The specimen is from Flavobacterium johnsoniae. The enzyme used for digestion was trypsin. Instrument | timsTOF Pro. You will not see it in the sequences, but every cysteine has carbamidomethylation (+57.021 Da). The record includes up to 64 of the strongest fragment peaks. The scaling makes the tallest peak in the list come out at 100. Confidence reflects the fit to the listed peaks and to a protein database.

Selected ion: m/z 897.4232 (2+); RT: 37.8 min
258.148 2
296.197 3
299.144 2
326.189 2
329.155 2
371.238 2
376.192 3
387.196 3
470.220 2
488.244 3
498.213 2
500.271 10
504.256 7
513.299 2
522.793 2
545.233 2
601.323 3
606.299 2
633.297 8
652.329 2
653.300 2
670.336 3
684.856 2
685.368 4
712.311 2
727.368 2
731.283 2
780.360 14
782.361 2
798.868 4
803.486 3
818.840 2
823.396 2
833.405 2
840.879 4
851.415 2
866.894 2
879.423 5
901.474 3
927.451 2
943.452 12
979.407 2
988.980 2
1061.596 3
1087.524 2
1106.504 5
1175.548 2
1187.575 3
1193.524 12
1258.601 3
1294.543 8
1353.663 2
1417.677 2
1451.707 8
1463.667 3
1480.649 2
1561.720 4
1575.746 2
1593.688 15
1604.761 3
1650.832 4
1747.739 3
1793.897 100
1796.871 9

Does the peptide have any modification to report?
No modification to report.

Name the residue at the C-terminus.
Arginine, written R.

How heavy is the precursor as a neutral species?
First m/z − 1.00728, then × 2: 1792.832 Da.

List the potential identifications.
LSIGETSYYFEQSNR
Estimated confidence: 99%
Also possible: none close

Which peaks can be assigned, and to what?
1593.688 y13 | 780.360 y6 | 1193.524 y9 | 500.271 b5 | 633.297 y5 | 504.256 y4 | 1106.504 y8 | 840.879 y14^2 | 376.192 y3 | 601.323 b6 | 670.336 b7-H2O | 296.197 b3-H2O | 1480.649 y12 | 833.405 b8-H2O | 545.233 y8-NH3^2 | 851.415 b8 | 712.311 y11^2